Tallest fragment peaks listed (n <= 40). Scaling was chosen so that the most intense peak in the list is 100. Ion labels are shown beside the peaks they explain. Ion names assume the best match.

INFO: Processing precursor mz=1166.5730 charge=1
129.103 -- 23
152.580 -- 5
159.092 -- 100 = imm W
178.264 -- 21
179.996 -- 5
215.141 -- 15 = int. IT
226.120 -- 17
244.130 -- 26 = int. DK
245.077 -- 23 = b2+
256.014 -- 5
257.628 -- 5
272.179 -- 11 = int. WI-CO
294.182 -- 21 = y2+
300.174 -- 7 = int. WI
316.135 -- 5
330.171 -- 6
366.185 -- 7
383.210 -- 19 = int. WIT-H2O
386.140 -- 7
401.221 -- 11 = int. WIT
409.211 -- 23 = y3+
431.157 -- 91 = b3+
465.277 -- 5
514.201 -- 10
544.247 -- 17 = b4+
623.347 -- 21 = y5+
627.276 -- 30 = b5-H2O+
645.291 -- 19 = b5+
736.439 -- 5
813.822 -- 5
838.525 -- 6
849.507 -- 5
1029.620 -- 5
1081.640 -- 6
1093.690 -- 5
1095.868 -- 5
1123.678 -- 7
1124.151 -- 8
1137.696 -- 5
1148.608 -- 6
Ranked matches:
1. DEWITIDKF - near certain
Modifications: none
Molecular formula: C55H79N11O17
Precursor mass error: +0.2 ppm
Intensity explained: 70%
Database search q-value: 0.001
Species: Homo sapiens

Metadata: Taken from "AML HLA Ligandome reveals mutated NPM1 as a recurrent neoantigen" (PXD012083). Sample organism: Homo sapiens. The sample: clinical group: acute myeloid leukemia; extract: HLA-bound peptides (immunoprecipitation). The peptides under study were measured in the absence of a protease digestion step. Fragmentation technique: HCD.